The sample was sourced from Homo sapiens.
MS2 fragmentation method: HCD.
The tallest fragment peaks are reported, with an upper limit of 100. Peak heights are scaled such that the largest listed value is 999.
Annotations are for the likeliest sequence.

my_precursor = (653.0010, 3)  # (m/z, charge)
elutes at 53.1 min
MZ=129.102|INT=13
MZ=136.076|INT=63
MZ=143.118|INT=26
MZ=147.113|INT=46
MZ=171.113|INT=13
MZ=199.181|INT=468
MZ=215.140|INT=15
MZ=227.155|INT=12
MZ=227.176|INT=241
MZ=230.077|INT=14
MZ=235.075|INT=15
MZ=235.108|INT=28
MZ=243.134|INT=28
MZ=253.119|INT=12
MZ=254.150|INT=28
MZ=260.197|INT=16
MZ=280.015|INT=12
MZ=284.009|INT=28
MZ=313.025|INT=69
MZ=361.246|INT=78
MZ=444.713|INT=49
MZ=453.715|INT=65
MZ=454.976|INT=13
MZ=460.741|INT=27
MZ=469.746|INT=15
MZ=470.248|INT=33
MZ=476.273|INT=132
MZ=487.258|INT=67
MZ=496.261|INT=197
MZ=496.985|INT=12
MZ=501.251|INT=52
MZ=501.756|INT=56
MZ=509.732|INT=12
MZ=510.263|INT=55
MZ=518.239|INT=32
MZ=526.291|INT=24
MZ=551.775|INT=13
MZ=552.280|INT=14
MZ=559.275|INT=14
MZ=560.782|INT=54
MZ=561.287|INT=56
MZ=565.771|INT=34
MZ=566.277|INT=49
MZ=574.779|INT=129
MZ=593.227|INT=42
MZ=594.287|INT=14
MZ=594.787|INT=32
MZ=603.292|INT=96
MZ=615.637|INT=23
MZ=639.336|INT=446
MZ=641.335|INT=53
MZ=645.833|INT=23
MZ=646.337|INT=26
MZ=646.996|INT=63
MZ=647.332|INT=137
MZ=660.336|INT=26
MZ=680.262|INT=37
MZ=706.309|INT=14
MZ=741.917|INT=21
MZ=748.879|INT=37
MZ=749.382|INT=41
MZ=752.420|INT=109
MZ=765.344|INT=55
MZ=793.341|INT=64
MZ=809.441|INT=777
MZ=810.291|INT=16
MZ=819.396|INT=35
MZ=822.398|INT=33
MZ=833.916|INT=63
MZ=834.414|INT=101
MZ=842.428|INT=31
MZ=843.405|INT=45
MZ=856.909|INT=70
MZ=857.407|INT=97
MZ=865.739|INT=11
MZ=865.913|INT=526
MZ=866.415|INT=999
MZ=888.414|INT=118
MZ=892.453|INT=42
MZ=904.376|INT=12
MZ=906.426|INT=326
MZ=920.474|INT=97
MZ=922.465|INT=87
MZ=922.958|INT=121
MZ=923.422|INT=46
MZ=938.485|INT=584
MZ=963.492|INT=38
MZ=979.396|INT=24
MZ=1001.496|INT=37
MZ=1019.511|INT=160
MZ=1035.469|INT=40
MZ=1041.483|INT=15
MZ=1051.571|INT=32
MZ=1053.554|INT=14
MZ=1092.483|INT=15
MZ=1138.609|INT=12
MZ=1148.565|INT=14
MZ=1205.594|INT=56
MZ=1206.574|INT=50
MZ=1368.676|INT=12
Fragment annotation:
y1: 147.113
y2: 260.197
y3: 361.246
y4: 476.273
y5: 639.336
y6: 752.420
y7: 809.441
y8: 938.485
y8++: 469.746
y9: 1051.571
y9++: 526.291
y10: 1138.609
y13++: 748.879
y14++: 822.398
y15++: 865.913
b2: 227.176
b7: 819.396
b8: 906.426
b8++: 453.715
b9: 1019.511
b9++: 510.263
b10++: 574.779
b11++: 603.292
y1-H2O: 129.102
y8-H2O: 920.474
y8-H2O++: 460.741
y10-NH3++: 561.287
y15-CH4SO++: 833.916
y15-H2O++: 856.909
y15-NH3++: 857.407
b8-CH4SO: 842.428
b8-H2O: 888.414
b8-H2O++: 444.713
b9-H2O: 1001.496
b9-H2O++: 501.251
b10-H2O++: 565.771
b11-H2O++: 594.287
a2: 199.181
precursor-H2O+++: 646.996
precursor-NH3+++: 647.332
internal-GI-CO: 143.118
internal-GI: 171.113
internal-TL: 215.140
internal-SM(+15.99): 235.075
internal-IE: 243.134
imm. Y: 136.076
b9-H2O++ isotope: 501.756
y13++ isotope: 749.382
y15-CH4SO++ isotope: 834.414
y15++ isotope: 866.415
Proposed sequence: LLSM(+15.99)KDDSIEGIYDTLK
Confidence: 0.99
Could also be: none close
Mods: oxidation on M4; Precursor error: +2.6 ppm; Source protein: Ribonucleoside-diphosphate reductase large subunit (RRM1, P23921); Residues: 220-236; Taxon: Homo sapiens; Order not fixed by the main ion series: K5-D7